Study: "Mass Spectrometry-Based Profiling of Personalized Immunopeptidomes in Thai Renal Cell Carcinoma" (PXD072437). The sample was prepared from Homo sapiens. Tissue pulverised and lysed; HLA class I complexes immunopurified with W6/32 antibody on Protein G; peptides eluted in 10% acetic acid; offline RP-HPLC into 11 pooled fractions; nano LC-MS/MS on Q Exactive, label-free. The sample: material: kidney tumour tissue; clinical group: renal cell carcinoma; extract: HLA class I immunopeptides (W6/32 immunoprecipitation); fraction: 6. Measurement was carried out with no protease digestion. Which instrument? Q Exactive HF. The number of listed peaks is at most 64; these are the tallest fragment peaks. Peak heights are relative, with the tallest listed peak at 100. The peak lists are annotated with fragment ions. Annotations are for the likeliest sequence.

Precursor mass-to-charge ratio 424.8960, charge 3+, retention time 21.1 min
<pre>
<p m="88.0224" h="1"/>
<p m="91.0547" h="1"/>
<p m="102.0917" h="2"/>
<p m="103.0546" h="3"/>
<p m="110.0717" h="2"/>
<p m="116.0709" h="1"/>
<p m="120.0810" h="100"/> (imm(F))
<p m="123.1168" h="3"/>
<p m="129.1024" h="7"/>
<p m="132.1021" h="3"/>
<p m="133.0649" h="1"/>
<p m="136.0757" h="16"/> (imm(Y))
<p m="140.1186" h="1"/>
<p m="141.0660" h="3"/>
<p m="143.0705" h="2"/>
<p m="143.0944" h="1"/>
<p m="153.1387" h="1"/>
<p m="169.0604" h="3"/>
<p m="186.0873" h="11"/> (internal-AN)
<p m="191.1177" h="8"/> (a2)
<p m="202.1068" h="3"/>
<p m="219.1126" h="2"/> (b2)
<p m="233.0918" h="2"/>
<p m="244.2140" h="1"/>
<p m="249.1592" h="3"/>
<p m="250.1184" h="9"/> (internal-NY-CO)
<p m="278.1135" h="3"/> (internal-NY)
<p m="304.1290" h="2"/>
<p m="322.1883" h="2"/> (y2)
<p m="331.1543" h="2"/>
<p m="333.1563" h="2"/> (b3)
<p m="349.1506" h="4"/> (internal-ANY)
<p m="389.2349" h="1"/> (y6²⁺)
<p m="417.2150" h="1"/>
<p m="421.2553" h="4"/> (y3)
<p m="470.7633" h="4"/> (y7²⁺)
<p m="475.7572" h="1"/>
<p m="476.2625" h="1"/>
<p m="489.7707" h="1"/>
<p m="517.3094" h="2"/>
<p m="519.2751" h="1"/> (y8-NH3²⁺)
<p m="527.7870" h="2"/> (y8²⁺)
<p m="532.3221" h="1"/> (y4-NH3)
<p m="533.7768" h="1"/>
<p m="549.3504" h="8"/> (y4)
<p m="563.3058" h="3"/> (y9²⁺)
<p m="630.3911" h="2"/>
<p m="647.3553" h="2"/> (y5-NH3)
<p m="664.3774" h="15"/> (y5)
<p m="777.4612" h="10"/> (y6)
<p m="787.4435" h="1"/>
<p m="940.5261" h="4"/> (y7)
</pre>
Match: FANYIDKVRF
Conf.: 99%
Mods: none | Explained intensity: 78% | Protein match: Vimentin (VIM, P08670) | Precursor neutral mass: 1271.666 Da | Order not fixed by the main ion series: R9-F10